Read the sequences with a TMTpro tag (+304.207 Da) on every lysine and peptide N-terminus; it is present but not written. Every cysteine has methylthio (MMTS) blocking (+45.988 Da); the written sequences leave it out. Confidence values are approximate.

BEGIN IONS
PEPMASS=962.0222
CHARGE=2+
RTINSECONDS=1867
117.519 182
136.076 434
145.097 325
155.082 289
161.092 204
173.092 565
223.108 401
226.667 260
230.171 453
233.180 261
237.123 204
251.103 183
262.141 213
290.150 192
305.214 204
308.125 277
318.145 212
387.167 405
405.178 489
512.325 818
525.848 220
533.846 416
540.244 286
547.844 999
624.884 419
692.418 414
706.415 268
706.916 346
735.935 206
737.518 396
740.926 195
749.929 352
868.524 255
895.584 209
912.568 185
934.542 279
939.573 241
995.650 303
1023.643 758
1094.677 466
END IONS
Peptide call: KTGQAPGYSYTAA
How sure: 99%
Molecular formula: C74[13C]14H137N17[15N]4O26
Bond coverage: 9 of 12
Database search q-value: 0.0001
Species: Homo sapiens
Observed mass: 1922.030 Da
Peak annotations: b4 (1023.643); int(PGYS) (405.178); b5 (1094.677); Y immonium (136.076); b7^2+ (624.884); b1 (737.518); b9^2+ (749.929); b8^2+ M+1 (706.916); a4 (995.650); int(GYS) (308.125); b8^2+ (706.415); y3 (262.141); int(PGY) (318.145); b3 (895.584); tag ion (305.214); y2 (161.092); b9-H2O^2+ (740.926)

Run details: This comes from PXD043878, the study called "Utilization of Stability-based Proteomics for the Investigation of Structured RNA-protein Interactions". This one is from Homo sapiens. Recorded for this sample: strain: LNCaP; material: nuclear lysate. The proteins underwent trypsin digestion. Which instrument and fragmentation? Orbitrap Exploris 480 and HCD.